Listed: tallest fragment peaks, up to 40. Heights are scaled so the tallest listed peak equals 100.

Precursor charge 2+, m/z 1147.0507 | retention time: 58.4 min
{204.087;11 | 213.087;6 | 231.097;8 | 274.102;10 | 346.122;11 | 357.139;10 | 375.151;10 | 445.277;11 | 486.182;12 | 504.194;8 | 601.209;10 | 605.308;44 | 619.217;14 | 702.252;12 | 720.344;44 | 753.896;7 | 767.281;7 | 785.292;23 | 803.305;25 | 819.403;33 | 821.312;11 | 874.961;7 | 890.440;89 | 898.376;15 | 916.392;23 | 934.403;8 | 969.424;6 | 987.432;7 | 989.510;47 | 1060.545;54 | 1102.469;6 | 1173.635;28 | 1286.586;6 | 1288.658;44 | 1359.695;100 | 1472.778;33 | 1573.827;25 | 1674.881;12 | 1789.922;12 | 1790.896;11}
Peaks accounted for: y13 (1359.695), y8 (890.440), y10 (1060.545), y9 (989.510), y5 (605.308), y12 (1288.658), y14 (1472.778), y7 (819.403), y11 (1173.635), b8-H2O (803.305), y15 (1573.827), b9-H2O (916.392), b6 (619.217), y16 (1674.881), b7-H2O (702.252), b5-H2O (486.182), internal TED (346.122), y4 (445.277), b8 (821.312), b4 (375.151), b3 (274.102), b4-H2O (357.139), b6-H2O (601.209), internal ET (231.097), b9 (934.403), b5 (504.194), b10-H2O (987.432), b13-H2O (1286.586), internal ET-H2O (213.087)
Leading candidate: SGETEDTTIADLAVAVDC[Carbamidomethyl]GQIK - 0.99
Modifications: carbamidomethylation on C18; Mass error: +3.4 ppm; Protein: Enolase (eno, Q0RCG8); Location: 364-385; Species: Frankia alni; Order not fixed by the main ion series: S1-E3, V16-D17, G19-K22

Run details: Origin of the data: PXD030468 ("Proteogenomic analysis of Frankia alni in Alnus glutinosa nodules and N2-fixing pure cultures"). The sample was obtained from Frankia alni. Recorded for this sample: strain: ACN14a. Digestion: trypsin. The mass spectrometer used for acquisition was Q Exactive HF.